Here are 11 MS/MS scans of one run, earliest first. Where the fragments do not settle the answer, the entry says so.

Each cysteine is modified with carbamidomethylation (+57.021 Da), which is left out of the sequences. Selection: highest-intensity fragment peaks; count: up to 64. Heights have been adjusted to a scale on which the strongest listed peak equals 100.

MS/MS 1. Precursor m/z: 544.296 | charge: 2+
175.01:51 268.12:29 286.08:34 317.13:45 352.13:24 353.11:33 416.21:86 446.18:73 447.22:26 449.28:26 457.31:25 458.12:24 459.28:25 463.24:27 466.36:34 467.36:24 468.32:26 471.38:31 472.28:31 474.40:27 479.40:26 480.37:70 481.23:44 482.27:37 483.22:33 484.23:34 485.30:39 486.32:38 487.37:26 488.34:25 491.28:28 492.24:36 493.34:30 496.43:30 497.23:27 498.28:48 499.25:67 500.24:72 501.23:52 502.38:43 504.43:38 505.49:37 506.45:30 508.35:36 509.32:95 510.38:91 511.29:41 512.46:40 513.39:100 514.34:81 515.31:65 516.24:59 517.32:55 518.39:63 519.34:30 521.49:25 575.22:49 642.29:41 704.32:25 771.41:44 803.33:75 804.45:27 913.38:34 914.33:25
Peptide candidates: {"KRVEEEAAR": "98%"}
Explained intensity: 24%
Interpreted peaks:
- 803.33: y7
- 446.18: y4
- 480.37: y8++
- 175.01: y1
- 575.22: y5
- 317.13: y3
- 771.41: b6
- 642.29: b5
- 913.38: b8
- 268.12: b2-NH3
- 804.45: y7 isotope
- 447.22: y4 isotope
- 914.33: b8 isotope
- 457.31: b8++
- 704.32: y6

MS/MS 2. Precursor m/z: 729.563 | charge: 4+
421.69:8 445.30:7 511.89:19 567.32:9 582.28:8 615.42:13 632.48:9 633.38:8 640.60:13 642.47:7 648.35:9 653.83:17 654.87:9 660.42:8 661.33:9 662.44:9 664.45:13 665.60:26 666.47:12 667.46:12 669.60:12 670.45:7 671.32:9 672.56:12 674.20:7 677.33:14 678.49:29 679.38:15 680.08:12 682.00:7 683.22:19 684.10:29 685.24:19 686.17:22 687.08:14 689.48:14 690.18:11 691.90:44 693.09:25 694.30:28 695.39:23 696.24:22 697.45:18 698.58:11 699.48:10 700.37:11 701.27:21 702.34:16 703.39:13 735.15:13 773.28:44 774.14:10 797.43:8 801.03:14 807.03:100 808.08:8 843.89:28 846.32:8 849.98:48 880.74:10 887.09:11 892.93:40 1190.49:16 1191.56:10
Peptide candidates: {"(-17.03)-QQEETDEGGYRDEDEEPKGGTHAAAGR": "95%"}
Explained intensity: 32%
Interpreted peaks:
- 807.03: y23+++
- 849.98: y24+++
- 691.90: y20+++
- 773.28: y22+++
- 892.93: y25+++
- 511.89: y11++
- 683.22: y7
- 797.43: y9
- 582.28: y6
- 421.69: y13-H2O+++
- 445.30: y5

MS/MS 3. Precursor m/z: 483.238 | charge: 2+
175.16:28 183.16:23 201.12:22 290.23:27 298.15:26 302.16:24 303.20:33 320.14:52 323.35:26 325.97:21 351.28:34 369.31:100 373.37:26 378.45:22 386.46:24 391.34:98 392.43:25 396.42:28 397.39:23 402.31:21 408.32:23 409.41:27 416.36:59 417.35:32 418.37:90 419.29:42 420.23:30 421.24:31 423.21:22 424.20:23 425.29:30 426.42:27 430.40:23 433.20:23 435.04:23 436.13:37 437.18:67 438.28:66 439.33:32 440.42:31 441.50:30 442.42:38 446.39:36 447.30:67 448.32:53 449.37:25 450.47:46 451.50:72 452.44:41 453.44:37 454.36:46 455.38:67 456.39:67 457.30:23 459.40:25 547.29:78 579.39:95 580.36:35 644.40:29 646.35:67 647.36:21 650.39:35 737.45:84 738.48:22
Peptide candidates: none found

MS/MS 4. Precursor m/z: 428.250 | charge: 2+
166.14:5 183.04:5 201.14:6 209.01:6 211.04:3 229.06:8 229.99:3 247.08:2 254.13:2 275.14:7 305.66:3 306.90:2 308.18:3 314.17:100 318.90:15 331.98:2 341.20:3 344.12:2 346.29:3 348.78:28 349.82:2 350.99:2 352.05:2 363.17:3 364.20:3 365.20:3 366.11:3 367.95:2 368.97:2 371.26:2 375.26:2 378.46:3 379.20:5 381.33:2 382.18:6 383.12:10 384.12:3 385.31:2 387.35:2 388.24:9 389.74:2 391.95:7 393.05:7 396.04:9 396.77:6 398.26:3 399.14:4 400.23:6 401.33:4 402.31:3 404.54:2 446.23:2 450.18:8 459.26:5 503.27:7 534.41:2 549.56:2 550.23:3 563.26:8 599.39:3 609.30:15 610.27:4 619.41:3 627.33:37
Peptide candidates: unknown

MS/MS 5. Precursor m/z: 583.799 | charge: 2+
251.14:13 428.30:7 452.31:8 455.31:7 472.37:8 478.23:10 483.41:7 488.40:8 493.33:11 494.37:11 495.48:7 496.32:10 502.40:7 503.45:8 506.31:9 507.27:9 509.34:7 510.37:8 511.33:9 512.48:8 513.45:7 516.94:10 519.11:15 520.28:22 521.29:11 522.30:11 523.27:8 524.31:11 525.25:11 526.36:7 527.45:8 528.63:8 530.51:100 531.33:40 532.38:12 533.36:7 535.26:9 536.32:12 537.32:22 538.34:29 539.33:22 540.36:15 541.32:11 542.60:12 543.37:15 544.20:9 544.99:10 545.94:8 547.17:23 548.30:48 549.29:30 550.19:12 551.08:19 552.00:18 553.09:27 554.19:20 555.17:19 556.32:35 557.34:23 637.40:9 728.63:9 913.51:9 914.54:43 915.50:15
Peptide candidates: unknown

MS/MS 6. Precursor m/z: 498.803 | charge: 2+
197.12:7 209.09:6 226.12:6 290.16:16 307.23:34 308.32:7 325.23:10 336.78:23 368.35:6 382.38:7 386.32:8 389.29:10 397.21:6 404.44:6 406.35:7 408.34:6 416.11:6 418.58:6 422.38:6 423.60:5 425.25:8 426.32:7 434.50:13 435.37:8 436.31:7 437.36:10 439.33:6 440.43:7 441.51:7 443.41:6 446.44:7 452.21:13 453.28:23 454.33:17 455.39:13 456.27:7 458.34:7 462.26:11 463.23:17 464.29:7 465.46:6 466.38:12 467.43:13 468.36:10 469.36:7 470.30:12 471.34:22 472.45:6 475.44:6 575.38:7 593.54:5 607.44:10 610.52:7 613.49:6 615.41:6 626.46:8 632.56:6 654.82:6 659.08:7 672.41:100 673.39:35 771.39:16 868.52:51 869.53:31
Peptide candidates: {"KPVPWLTR": "80%", "other": "20%"}
Interpreted peaks:
- 672.41: y5
- 868.52: y7
- 673.39: y5 isotope
- 307.23: b3-H2O
- 869.53: y7 isotope
- 336.78: y5++
- 771.39: y6
- 325.23: b3
- 389.29: y3
- 386.32: y6++
- 575.38: y4
- 422.38: b4
- 226.12: b2
- 209.09: b2-NH3

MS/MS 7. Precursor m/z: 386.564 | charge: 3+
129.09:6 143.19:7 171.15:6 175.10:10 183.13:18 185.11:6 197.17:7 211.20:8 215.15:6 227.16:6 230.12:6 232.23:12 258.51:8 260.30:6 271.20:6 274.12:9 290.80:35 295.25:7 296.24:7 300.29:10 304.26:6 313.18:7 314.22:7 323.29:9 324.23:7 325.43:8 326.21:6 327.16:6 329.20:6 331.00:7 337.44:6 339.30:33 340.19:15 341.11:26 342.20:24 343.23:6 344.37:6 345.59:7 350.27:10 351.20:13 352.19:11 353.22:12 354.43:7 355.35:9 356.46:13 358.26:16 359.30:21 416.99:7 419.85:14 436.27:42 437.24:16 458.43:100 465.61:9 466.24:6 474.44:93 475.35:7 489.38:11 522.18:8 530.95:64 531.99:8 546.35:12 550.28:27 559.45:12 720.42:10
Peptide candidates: {"PIKVGINGFGR": "95%"}
Explained intensity: 36%
Interpreted peaks:
- 474.44: y9++
- 530.95: y10++
- 436.27: y4
- 339.30: b3
- 550.28: y5
- 183.13: a2
- 437.24: y4 isotope
- 232.23: y2
- 175.10: y1
- 720.42: y7
- 211.20: b2
- 215.15: y2-NH3

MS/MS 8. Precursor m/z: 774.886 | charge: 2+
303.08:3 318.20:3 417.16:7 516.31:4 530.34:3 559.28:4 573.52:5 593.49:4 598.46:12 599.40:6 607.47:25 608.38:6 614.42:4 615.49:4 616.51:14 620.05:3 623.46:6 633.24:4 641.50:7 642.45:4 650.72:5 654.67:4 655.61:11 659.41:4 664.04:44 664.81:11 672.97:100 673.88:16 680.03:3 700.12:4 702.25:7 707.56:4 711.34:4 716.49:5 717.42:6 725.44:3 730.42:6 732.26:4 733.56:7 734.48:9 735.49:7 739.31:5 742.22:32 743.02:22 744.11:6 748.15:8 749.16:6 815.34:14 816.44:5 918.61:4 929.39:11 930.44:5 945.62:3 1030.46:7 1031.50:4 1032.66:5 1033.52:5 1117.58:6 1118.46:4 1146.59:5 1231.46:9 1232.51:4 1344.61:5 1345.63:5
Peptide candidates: {"VTTRDELNTSNIW": "95%"}
Explained intensity: 48%
Interpreted peaks:
- 672.97: b12++
- 664.04: b12-H2O++
- 607.47: b11-H2O++
- 616.51: b11++
- 815.34: b7
- 929.39: b8
- 1231.46: b11
- 702.25: b6
- 1030.46: b9
- 1117.58: b10
- 1345.63: b12 isotope
- 1344.61: b12
- 930.44: b8 isotope
- 816.44: b7 isotope
- 1118.46: b10 isotope
- 1031.50: b9 isotope
- 1232.51: b11 isotope
- 318.20: y2

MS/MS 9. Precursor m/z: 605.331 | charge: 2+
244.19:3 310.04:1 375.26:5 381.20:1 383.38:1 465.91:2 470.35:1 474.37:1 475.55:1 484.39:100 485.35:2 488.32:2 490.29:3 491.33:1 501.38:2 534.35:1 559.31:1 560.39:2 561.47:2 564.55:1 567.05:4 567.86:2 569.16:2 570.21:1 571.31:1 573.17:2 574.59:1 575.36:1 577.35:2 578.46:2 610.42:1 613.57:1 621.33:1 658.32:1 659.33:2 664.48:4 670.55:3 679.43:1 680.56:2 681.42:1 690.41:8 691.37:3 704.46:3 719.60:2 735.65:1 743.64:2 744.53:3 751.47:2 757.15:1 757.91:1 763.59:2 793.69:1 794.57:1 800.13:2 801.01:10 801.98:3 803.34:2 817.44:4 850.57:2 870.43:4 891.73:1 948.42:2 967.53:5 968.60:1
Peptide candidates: {"ELPPDAVLMPK": "95%"}
Explained intensity: 53%
Interpreted peaks:
- 484.39: y9++
- 967.53: y9
- 375.26: y3
- 817.44: b8-H2O
- 870.43: y8
- 244.19: y2
- 704.46: b7-H2O
- 948.42: b9-H2O
- 968.60: y9 isotope

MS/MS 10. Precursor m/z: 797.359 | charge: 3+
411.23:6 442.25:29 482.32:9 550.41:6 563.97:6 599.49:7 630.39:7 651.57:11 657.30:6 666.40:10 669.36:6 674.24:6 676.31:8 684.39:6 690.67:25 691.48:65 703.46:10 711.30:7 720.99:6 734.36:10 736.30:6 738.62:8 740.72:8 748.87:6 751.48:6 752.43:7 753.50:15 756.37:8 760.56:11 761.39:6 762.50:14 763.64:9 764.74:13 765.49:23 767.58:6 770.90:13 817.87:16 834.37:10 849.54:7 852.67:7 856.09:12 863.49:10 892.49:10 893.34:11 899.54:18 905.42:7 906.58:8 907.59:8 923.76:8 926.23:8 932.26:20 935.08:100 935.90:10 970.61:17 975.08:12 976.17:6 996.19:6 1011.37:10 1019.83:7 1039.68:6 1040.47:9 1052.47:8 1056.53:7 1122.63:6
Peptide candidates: not identified

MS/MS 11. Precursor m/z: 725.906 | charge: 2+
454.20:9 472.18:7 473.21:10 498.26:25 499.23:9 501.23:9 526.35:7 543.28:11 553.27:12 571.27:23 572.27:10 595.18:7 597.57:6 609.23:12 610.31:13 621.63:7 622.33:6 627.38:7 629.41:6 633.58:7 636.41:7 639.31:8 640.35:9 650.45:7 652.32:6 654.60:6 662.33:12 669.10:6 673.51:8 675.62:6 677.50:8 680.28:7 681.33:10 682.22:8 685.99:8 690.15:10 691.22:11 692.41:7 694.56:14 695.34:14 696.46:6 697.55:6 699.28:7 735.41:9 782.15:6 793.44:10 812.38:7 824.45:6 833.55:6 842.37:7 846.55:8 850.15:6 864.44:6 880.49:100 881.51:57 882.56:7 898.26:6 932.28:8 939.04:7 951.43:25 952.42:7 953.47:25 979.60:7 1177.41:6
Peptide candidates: {"VGGEEVPWVPLLR": "85%", "other": "15%"}
Explained intensity: 43%
Interpreted peaks:
- 880.49: y7
- 881.51: y7 isotope
- 953.47: b9
- 498.26: y4
- 571.27: b6
- 553.27: b6-H2O
- 543.28: a6
- 572.27: b6 isotope
- 640.35: a7
- 454.20: b5-H2O
- 499.23: y4 isotope
- 472.18: b5
- 979.60: y8
- 597.57: y5

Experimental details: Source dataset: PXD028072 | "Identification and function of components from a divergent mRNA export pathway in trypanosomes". Organism of origin: Trypanosoma cruzi Dm28c. Affinity-purified proteins were run into 4–12% NuPAGE gel, silver-stained, excised and digested in-gel with trypsin; peptides were analysed by nano LC-MS/MS on C18 with an Orbitrap (data-dependent CID). The sample: strain: Dm28c; genotype: wild type. Enzymatic digestion was performed using trypsin. Instrument of acquisition: LTQ Orbitrap XL ETD. The fragment scans are low resolution (about ±0.5 m/z).